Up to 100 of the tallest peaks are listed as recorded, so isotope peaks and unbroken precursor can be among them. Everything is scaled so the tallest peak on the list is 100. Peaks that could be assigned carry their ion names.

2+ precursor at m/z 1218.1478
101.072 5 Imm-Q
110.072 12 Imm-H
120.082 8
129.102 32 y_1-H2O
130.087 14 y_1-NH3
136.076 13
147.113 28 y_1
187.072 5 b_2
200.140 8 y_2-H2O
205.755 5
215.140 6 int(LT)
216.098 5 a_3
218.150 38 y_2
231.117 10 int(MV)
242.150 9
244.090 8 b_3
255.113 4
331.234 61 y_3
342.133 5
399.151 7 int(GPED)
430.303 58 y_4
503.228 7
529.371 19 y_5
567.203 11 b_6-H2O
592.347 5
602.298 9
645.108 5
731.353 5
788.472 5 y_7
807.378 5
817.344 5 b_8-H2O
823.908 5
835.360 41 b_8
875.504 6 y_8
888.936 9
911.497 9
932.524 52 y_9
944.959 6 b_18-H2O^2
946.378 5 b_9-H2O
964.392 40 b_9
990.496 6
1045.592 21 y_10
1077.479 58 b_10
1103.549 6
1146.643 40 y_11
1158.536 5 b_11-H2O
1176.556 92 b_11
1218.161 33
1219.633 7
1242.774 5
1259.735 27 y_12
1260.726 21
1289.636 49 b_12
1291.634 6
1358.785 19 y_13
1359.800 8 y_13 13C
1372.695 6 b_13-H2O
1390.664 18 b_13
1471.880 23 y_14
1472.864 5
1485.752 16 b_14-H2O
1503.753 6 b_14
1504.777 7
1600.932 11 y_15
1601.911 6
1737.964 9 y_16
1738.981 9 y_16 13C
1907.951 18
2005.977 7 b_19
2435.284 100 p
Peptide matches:
  GEGPEDLHELVLTLGSQMVVLAK, secure, 99%
Modifications: none | Chemical formula: C107H179N27O35S | Theoretical neutral mass: 2434.2778 Da | Mass error: +1.3 ppm | Intensity explained: 82% | Protein: Pyrimidine-nucleoside phosphorylase (pdp, P39142) | Organism: Bacillus subtilis

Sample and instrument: The sample under study is from Bacillus subtilis subsp. subtilis str. 168. Sample conditions: strain: 168. Protein digestion was performed with trypsin. Measured on Q Exactive.